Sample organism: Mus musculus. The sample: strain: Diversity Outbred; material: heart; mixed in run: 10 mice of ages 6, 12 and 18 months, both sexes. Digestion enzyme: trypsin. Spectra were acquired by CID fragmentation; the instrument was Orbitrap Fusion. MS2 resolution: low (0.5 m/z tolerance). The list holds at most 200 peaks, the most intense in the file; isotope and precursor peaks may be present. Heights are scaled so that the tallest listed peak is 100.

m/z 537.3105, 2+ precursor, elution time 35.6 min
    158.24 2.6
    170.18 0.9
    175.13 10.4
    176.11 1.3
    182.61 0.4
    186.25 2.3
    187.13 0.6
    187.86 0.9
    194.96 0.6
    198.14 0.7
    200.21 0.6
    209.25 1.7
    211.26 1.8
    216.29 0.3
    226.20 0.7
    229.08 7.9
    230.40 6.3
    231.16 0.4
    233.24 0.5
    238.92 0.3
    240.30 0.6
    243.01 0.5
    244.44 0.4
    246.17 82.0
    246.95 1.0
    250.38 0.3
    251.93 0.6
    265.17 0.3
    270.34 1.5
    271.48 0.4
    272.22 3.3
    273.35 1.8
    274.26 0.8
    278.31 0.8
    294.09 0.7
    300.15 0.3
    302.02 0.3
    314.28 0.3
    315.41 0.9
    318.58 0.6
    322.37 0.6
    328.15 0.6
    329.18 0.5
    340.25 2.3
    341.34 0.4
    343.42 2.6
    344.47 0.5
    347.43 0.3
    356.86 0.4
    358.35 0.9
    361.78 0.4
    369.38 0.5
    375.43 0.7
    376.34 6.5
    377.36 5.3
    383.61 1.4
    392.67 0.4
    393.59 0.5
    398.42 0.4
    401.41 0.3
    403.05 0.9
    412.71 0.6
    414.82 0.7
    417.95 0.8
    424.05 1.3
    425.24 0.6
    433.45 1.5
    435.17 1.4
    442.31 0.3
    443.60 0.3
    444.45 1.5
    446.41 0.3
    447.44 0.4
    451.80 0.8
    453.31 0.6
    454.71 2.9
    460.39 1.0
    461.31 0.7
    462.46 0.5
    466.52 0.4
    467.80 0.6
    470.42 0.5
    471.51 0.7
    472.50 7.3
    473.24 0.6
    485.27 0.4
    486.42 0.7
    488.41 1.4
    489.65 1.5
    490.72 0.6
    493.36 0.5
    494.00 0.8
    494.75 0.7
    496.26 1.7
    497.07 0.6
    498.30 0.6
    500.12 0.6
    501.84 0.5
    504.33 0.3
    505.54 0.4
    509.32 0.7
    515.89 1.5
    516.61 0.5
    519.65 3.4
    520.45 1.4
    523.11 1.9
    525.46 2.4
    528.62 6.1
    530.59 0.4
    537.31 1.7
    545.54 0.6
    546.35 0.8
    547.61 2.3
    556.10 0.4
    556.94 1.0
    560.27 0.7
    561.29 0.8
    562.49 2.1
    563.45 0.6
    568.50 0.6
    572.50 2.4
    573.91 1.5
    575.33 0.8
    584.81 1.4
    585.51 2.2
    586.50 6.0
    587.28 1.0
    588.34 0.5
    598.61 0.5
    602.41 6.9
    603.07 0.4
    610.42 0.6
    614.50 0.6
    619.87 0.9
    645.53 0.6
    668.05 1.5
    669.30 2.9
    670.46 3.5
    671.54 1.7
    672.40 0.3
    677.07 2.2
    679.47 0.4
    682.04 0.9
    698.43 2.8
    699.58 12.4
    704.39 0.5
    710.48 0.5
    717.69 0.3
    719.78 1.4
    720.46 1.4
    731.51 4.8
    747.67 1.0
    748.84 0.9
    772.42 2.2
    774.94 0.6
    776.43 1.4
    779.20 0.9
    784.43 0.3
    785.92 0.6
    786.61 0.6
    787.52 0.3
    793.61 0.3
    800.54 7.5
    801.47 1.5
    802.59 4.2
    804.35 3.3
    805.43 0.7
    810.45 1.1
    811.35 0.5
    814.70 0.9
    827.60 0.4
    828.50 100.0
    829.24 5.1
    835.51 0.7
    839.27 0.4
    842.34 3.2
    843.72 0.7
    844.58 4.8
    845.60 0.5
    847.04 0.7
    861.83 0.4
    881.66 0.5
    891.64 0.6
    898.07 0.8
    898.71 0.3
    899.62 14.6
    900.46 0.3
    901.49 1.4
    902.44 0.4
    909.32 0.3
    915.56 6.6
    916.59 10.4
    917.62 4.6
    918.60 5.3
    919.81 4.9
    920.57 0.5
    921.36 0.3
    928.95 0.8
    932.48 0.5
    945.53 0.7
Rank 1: (tmt)-LENLEAR, 95%
Elemental formula: C43[13C]4H81N12[15N]O15
Theoretical neutral mass: 1072.6080 Da
Error: -1.4 ppm
Explained intensity: 52%
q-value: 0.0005
Organism: Mus musculus
Stretches of unproven order: none
Peak assignments:
158.24,y_1-NH3
175.13,y_1
246.17,y_2
343.42,b_1
472.50,b_2
586.50,b_3
602.41,y_5
699.58,b_4
731.51,y_6
800.54,a_5
828.50,b_5
899.62,b_6
900.46,b_6 isotope